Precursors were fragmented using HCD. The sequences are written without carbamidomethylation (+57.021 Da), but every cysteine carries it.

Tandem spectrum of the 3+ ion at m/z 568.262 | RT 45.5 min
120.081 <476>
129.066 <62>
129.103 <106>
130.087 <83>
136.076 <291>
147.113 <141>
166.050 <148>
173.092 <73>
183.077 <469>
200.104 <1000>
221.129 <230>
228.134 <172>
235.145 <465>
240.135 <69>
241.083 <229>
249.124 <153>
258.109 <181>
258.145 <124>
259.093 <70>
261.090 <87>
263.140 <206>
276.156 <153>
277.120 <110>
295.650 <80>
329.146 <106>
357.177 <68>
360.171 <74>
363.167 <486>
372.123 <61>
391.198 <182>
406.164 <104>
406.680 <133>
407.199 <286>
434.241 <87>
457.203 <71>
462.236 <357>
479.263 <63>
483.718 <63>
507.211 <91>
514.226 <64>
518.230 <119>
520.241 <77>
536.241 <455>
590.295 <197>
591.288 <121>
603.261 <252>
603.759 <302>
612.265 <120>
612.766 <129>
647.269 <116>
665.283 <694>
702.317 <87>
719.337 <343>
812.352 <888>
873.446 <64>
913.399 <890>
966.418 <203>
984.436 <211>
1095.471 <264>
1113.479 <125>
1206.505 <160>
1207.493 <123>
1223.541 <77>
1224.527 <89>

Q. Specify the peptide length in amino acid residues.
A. 14 residues.

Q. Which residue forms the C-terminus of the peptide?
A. It is lysine (K).

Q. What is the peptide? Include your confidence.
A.
- AQYVQEATFEEMEK 0.99

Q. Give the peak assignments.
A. 120.081 is immonium F, 129.103 is y_1-H2O, 130.087 is y_1-NH3, 136.076 is immonium Y, 147.113 is y_1, 173.092 is int(AT), 183.077 is b_2-NH3, 200.104 is b_2, 221.129 is int(TF-CO), 228.134 is int(VQ), 235.145 is int(YV-CO), 241.083 is int(EE-H2O), 249.124 is int(TF), 258.109 is int(QE), 258.145 is y_2-H2O, 259.093 is int(EE), 261.090 is int(EM), 263.140 is int(YV), 276.156 is y_2, 277.120 is int(FE), 329.146 is int(QEA), 357.177 is int(VQE), 363.167 is b_3, 391.198 is int(QYV), 406.164 is int(FEE), 406.680 is y_6(2+), 407.199 is y_3, 434.241 is a_4, 457.203 is y_7(2+), 462.236 is b_4, 483.718 is y_8-H2O(2+), 507.211 is int(TFEE), 518.230 is y_4-H2O, 520.241 is int(YVQE), 536.241 is y_4, 590.295 is b_5, 612.265 is y_10-H2O(2+), 612.766 is y_10-NH3(2+), 647.269 is y_5-H2O, 665.283 is y_5, 702.317 is b_6-NH3, 719.337 is b_6, 812.352 is y_6, 913.399 is y_7, 966.418 is y_8-H2O, 984.436 is y_8, 1095.471 is y_9-H2O, 1113.479 is y_9

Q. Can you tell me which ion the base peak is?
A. The ion b_2 gives the peak at m/z 200.104; it corresponds to the first 2 residues (AQ), charge 1+.